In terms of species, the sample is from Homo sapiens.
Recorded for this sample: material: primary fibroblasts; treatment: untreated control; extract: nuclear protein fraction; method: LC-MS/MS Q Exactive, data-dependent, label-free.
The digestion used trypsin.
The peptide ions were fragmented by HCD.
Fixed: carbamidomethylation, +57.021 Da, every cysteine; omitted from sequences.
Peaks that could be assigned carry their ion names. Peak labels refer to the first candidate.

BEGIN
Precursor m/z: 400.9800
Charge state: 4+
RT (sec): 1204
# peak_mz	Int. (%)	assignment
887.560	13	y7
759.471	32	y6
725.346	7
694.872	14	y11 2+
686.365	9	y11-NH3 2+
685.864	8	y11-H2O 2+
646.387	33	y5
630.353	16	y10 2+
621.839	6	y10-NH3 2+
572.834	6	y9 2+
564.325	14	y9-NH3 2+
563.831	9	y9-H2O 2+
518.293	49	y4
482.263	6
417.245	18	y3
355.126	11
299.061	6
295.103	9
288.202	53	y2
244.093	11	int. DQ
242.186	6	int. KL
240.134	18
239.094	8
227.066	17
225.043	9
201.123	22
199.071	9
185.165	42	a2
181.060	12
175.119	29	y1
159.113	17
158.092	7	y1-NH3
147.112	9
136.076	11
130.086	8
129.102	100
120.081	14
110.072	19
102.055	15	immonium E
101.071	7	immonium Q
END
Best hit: LVEDQEKLKTELR
Confidence: 0.99
Mods: none | Intensity explained: 56% | Backbone bonds with an ion: 10 of 12 | Protein: B-cell receptor-associated protein 29 (BCAP29, Q9UHQ4) | Location: 180-192 | Organism: Homo sapiens | Observed mass: 1599.891 Da | Order not shown by the fragments: L1-V2, Q5-E6